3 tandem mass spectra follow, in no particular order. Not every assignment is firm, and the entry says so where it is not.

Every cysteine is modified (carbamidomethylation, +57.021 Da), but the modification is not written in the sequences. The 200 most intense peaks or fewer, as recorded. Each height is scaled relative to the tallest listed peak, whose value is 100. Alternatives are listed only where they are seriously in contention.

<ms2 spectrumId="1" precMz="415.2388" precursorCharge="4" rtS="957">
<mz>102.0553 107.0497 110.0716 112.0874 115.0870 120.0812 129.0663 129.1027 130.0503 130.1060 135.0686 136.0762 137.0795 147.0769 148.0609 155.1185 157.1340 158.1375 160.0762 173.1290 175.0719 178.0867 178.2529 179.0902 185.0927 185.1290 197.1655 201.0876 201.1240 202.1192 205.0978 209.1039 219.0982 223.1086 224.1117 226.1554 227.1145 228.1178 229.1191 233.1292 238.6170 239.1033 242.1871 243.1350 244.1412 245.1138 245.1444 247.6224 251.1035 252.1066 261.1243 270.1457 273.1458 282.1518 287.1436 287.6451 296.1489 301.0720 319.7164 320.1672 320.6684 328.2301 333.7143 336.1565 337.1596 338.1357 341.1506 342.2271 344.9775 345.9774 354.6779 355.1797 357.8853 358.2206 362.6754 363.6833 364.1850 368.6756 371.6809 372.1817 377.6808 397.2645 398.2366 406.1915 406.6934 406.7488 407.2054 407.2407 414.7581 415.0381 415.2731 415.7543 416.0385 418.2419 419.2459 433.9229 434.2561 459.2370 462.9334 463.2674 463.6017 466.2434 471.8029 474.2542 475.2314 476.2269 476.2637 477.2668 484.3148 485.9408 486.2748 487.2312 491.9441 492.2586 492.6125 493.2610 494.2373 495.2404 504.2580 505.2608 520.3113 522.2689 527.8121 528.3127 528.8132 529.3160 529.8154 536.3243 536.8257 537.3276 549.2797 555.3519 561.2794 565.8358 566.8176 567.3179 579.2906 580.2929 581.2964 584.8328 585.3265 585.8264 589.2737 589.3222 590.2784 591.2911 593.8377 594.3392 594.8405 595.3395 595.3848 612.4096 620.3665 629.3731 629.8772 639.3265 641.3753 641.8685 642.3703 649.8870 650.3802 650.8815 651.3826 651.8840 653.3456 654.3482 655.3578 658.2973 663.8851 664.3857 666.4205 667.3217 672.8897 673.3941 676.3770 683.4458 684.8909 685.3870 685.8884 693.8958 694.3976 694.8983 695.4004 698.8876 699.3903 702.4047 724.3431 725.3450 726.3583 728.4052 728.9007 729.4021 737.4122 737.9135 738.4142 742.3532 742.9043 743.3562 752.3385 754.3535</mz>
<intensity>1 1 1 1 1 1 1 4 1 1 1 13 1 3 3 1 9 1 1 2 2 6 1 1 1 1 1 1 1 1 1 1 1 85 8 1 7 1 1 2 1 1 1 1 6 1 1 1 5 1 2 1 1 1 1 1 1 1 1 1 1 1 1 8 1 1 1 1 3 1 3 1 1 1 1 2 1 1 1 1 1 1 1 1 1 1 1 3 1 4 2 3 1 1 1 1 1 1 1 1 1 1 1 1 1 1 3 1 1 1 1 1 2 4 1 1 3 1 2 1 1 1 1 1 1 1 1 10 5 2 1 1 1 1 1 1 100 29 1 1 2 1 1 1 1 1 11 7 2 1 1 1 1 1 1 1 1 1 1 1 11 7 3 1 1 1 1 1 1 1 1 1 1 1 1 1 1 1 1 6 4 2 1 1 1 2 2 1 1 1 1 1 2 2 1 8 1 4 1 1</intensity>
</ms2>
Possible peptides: {"AISSLDGKNRRKLAE": "secure, 98%"}
Matched intensity: 23%; Precursor neutral mass: 1656.926 Da
Assigned peaks:
- y1, 148.0609
- y2, 219.0982
- y9^2+, 536.3243
- y9^3+, 357.8853
- y10^2+, 593.8377
- y11^2+, 650.3802
- y11^3+, 433.9229
- y12^2+, 693.8958
- y12^3+, 462.9334
- y13^2+, 737.4122
- y13^3+, 491.9441
- b2, 185.1290
- b12^2+, 663.8851
- y1-H2O, 130.0503
- y2-H2O, 201.0876
- y9-NH3^2+, 527.8121
- y10-H2O^2+, 584.8328
- y10-NH3^2+, 585.3265
- y11-H2O^2+, 641.3753
- y11-NH3^2+, 641.8685
- y12-H2O^2+, 684.8909
- y12-NH3^2+, 685.3870
- y13-H2O^2+, 728.4052
- a2, 157.1340
- immonium E, 102.0553
- immonium R-NH3, 112.0874
- a2 13C, 158.1375
- y11^3+ 13C, 434.2561
- y12^3+ 13C, 463.2674
- y12^3+ 13C2, 463.6017
- y9-NH3^2+ 13C, 528.3127
- y9-NH3^2+ 13C2, 528.8132
- y9-NH3^2+ 13C3, 529.3160
- y9^2+ 13C, 536.8257
- y9^2+ 13C2, 537.3276
- y10-NH3^2+ 13C, 585.8264
- y10^2+ 13C, 594.3392
- y10^2+ 13C2, 594.8405
- y10^2+ 13C3, 595.3395
- y11-NH3^2+ 13C, 642.3703
- y11^2+ 13C, 650.8815
- y11^2+ 13C2, 651.3826
- y11^2+ 13C3, 651.8840
- b12^2+ 13C, 664.3857
- y12-NH3^2+ 13C, 685.8884
- y12^2+ 13C, 694.3976
- y12^2+ 13C2, 694.8983
- y12^2+ 13C3, 695.4004
- y13-H2O^2+ 13C, 728.9007
- y13-H2O^2+ 13C2, 729.4021
- y13^2+ 13C, 737.9135
- y13^2+ 13C2, 738.4142

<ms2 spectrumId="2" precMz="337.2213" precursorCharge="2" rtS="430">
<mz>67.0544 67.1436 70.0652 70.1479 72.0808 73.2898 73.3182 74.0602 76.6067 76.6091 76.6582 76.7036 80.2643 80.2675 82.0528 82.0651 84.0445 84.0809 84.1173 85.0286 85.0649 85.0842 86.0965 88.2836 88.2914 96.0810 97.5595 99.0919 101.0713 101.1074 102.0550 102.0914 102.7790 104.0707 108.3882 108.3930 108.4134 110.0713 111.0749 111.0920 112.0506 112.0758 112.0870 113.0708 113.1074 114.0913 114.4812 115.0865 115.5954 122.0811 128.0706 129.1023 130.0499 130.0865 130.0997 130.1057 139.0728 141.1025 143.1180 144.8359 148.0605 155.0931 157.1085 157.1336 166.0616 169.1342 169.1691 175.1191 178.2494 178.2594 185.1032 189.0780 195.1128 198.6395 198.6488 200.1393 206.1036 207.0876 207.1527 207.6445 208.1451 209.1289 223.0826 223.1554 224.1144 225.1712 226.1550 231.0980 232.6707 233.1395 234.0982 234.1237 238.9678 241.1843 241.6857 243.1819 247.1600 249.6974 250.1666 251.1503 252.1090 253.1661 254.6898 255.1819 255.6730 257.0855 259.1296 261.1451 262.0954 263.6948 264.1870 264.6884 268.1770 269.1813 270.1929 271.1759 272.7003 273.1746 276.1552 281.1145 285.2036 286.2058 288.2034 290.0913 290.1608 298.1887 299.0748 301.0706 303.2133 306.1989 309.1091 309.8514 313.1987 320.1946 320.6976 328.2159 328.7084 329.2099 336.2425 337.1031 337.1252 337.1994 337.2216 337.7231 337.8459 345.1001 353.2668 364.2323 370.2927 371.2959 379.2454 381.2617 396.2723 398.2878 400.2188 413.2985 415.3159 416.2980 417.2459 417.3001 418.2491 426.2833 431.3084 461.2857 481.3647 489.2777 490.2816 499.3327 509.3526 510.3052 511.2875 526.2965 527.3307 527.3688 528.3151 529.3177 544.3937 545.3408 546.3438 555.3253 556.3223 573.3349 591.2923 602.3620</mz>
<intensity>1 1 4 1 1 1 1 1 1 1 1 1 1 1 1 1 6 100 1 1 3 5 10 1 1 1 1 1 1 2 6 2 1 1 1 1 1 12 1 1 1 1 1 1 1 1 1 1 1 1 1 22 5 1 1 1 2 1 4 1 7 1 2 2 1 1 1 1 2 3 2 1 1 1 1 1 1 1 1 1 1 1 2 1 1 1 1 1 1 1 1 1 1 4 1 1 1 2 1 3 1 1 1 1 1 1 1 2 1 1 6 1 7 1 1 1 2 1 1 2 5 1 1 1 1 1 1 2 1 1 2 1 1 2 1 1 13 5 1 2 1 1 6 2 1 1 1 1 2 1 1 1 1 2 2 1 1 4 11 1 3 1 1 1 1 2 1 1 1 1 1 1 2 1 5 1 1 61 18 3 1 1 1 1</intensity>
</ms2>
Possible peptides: unknown
Precursor neutral mass: 672.428 Da

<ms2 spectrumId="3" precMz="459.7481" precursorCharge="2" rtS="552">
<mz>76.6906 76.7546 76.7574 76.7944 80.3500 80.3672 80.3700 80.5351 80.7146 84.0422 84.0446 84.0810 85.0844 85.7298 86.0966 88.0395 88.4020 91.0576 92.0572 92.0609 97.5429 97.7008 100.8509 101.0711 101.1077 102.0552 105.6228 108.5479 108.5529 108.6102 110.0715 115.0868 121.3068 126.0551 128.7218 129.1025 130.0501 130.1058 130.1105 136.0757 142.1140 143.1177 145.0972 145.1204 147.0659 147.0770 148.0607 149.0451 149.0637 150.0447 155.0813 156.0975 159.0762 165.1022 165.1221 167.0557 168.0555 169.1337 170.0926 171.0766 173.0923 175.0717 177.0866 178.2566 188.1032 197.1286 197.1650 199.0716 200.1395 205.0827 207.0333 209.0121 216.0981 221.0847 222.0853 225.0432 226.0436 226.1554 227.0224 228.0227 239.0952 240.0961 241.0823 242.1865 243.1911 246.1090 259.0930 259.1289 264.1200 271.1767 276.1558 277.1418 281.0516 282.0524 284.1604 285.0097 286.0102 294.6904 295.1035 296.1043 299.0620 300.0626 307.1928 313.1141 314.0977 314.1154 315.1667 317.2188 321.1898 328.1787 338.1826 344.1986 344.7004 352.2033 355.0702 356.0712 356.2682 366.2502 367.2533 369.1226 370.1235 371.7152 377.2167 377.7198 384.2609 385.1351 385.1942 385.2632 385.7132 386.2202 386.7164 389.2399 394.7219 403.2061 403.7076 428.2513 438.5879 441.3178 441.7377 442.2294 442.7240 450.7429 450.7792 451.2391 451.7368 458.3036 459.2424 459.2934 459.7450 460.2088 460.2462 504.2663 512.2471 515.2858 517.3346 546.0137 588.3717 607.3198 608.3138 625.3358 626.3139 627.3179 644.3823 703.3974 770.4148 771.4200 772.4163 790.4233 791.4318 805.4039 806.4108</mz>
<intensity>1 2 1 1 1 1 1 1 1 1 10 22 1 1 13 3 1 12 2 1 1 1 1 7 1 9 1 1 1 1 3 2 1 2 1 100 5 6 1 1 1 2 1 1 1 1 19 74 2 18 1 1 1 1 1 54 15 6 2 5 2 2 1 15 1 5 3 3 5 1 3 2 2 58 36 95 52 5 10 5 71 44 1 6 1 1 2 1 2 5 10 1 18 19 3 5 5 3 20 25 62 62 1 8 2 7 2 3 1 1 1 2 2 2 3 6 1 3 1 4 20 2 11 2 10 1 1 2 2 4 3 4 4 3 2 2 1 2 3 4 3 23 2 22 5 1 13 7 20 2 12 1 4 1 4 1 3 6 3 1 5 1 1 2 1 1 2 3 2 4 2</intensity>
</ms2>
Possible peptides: {"QSDAKLKE": "probable, 90%"}
Matched intensity: 18%; Precursor neutral mass: 917.482 Da
Assigned peaks:
- y1, 148.0607
- y2, 276.1558
- y3, 389.2399
- y4, 517.3346
- y5, 588.3717
- y5^2+, 294.6904
- y6, 703.3974
- y6^2+, 352.2033
- b2, 216.0981
- b7^2+, 386.2202
- y1-H2O, 130.0501
- y2-NH3, 259.1289
- y7-H2O, 772.4163
- y7-H2O^2+, 386.7164
- b2-NH3, 199.0716
- b3-H2O, 313.1141
- b3-NH3, 314.0977
- b4-NH3, 385.1351
- b5-H2O, 512.2471
- b6-H2O, 625.3358
- b6-NH3, 626.3139
- b7-H2O^2+, 377.2167
- a1, 101.0711
- a2, 188.1032
- prec-H2O^2+, 450.7429
- prec-NH3^2+, 451.2391
- prec^2+, 459.7450
- immonium E-H2O, 84.0446
- immonium K-NH3, 84.0810
- immonium L/I, 86.0966
- immonium D, 88.0395
- immonium K, 101.1077
- immonium E, 102.0552
- immonium K-NH3 13C, 85.0844
- y1 13C, 149.0637
- b7-H2O^2+ 13C, 377.7198
- prec-NH3^2+ 13C, 451.7368
- prec^2+ 13C, 460.2462
- b6-NH3 13C, 627.3179

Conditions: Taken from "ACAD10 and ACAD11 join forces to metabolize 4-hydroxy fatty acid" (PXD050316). Sampled organism(s): Homo sapiens. The study examines how ACAD10 and ACAD11 metabolize 4-hydroxy fatty acids and how ACAD10 is internally cleaved during maturation. This dataset contains proteomic analysis of HA-tagged ACAD10 pulled down from HepG2 cells, used to map the internal cleavage site of ACAD10 by searching with trypsin or GluC (semi-specific) digestion settings. Sample details: material: cell lysate affinity pull-down; extract: anti-HA pull-down. The proteins were cleaved with Glu-C. Instrument used: Orbitrap Fusion Lumos. Fragmentation used: HCD.